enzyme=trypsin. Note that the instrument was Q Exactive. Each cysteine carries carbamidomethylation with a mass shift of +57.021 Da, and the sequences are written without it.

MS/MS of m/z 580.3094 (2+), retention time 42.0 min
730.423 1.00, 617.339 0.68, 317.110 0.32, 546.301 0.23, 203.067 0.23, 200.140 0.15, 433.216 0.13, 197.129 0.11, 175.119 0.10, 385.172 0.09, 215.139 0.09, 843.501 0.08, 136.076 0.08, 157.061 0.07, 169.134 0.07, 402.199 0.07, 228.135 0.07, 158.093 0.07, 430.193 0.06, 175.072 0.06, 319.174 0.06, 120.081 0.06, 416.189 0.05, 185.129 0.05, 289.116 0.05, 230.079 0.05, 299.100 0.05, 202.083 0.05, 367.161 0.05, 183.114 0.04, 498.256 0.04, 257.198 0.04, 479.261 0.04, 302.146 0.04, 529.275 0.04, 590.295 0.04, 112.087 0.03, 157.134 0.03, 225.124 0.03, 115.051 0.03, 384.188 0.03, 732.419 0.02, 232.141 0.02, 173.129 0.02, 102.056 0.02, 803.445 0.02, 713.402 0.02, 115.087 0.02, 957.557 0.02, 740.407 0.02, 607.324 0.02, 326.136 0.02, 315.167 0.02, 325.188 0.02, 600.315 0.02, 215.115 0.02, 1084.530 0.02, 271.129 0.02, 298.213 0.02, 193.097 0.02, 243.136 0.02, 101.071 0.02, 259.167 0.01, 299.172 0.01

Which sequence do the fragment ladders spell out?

The uncharged mass of the precursor at m/z 580.3094 (2+) is 1158.604 Da.

From a start of water plus a proton (19.018), the y ions read from the C-terminal end:
y1 175.119: +156.101 = R
y2 232.141: +57.022 = G
y3 319.174: +87.033 = S
y4 433.216: +114.042 = N
y5 546.301: +113.085 = L/I
y6 617.339: +71.038 = A
y7 730.423: +113.084 = L/I
y8 843.501: +113.078 = L/I
y9 957.557: +114.056 = N
Taking the last y ion from MH+ leaves 202.05 = maybe D + S; order not shown

The b series goes from the N-terminus, and its starting value is a proton (1.007):
b2 203.067: +202.060 = maybe A + M, or D + S; order not shown
b3 317.110: +114.043 = N
b4 430.193: +113.083 = L/I

These steps get as far as (202.060 Da)NLLALNSGR, leaving the gaps open. I and L are not distinguished.

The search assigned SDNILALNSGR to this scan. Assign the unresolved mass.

Gap 202.060 -> SD (202.059)
Total: 1158.599 Da calculated, 1158.604 Da from the precursor.

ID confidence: 99%
Fragment matches:
y1 175.119
y2 232.141
y3 319.174
y4 433.216
y5 546.301
y6 617.339
y7 730.423
y8 843.501
y9 957.557
b2 203.067
b3 317.110
b4 430.193
y1-NH3 158.093
y2-NH3 215.115
y3-NH3 302.146
y4-NH3 416.189
y5-NH3 529.275
y6-NH3 600.315
y7-NH3 713.402
b3-H2O 299.100
a2 175.072
a3 289.116
a4 402.199
int LA-CO 157.134
int LA 185.129
int NI-CO 200.140
int NS 202.083
int NI 228.135
int DN 230.079
int ILA 298.213
int ALN 299.172
int LNS 315.167
immonium R-NH3 112.087